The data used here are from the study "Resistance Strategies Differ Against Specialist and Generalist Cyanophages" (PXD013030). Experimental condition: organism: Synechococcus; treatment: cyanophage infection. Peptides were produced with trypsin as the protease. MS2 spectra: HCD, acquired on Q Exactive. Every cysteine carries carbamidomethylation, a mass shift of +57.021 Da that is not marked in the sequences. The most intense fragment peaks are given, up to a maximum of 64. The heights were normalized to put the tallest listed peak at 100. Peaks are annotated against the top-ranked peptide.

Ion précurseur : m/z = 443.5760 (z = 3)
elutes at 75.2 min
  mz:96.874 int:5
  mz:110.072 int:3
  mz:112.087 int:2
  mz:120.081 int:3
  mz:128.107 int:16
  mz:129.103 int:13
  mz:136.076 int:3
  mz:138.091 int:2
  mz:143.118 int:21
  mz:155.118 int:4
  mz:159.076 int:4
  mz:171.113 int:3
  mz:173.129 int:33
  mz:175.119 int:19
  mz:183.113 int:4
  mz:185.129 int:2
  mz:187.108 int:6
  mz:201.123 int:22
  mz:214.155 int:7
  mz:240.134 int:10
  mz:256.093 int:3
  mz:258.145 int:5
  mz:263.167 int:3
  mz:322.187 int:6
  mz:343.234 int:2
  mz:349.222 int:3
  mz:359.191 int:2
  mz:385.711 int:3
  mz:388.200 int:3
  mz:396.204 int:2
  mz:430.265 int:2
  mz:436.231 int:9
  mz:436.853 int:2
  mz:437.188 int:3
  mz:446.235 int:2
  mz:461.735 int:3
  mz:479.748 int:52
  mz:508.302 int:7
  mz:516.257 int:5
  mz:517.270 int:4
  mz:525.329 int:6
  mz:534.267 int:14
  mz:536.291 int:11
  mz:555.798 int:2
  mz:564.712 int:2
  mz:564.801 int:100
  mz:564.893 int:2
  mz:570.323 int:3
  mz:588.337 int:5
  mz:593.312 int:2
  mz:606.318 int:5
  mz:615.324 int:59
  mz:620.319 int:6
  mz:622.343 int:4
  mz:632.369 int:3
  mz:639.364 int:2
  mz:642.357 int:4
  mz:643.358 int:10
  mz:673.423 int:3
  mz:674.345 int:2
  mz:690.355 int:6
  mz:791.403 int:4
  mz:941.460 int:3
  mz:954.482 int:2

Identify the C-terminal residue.
The residue is arginine (R).

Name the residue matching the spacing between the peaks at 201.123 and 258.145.
Gap 57.022: glycine (G), residue mass 57.021.

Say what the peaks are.
175.119 is y1+ | 525.329 is y4+ | 263.167 is y4++ | 639.364 is y5+ | 385.711 is y6++ | 436.231 is y7++ | 479.748 is y8++ | 536.291 is y9++ | 564.801 is y10++ | 615.324 is y11++ | 201.123 is b2+ | 258.145 is b3+ | 690.355 is b7+ | 508.302 is y4-NH3+ | 622.343 is y5-NH3+ | 941.460 is y8-NH3+ | 555.798 is y10-H2O++ | 606.318 is y11-H2O++ | 183.113 is b2-H2O+ | 240.134 is b3-H2O+ | 173.129 is a2+ | 143.118 is GI-CO internal | 159.076 is TG internal | 171.113 is GI internal | 359.191 is TGIS internal | 112.087 is imm(R-NH3)

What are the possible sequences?
VTGISTMNPPRR
Confidence: 0.99